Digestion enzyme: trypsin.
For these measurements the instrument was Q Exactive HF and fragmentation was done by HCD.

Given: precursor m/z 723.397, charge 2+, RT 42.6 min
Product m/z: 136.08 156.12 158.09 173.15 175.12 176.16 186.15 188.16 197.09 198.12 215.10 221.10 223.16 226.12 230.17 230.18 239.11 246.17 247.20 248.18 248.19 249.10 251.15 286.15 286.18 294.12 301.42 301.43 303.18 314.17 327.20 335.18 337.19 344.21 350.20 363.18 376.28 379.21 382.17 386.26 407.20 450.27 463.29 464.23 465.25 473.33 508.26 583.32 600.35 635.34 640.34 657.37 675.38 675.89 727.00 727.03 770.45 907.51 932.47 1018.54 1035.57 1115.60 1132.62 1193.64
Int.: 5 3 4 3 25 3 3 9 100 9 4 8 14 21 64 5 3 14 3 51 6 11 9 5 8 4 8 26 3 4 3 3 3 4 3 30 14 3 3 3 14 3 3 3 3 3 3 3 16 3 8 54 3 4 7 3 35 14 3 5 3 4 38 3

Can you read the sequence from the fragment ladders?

With a charge of 2+, the precursor at m/z 723.397 amounts to 1444.779 Da as a neutral molecule.

y ions, from the C-terminus, starting at water plus a proton (19.018):
y1 175.12: +156.10 = R
y2 303.18: +128.06 = Q
y? 600.35: +297.17 = a gap, left open
y? 657.37: +57.02 = G
y? 770.45: +113.08 = L/I
y? 907.51: +137.06 = H
y? 1035.57: +128.06 = Q
y? 1132.62: +97.05 = P
Final y -> MH+: 313.17 = a gap, left open

Starting from a proton (1.007), the b series reads from the N-terminus:
b2 215.10: +214.09 = a gap consistent with D + V
b3 314.17: +99.07 = V

Putting the steps together: <214.09>VPQHLG<297.17>QR. This is not a full sequence. Mass does not tell L from I, so L stands for either.

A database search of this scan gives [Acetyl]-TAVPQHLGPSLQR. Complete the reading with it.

[Acetyl]-TA weighs 214.095, for the gap of 214.09.
PSL weighs 297.169, for the gap of 297.17.
Its calculated mass is 1444.779 Da, and the precursor gives 1444.779.

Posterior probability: 0.99
Fragment matches:
ion	m/z
b2-H2O	197.09
y6	657.37
y10	1132.62
y7	770.45
PQH internal	363.18
y1	175.12
PQ internal	226.12
y5	600.35
HL-CO internal	223.16
y8	907.51
HL internal	251.15
PQ-CO internal	198.12
y6-NH3	640.34
a3	286.18
y9-NH3	1018.54
y2-NH3	286.15
b2	215.10
y10-NH3	1115.60
b3	314.17
y1-NH3	158.09
y2	303.18
QHL internal	379.21
y5-NH3	583.32
y9	1035.57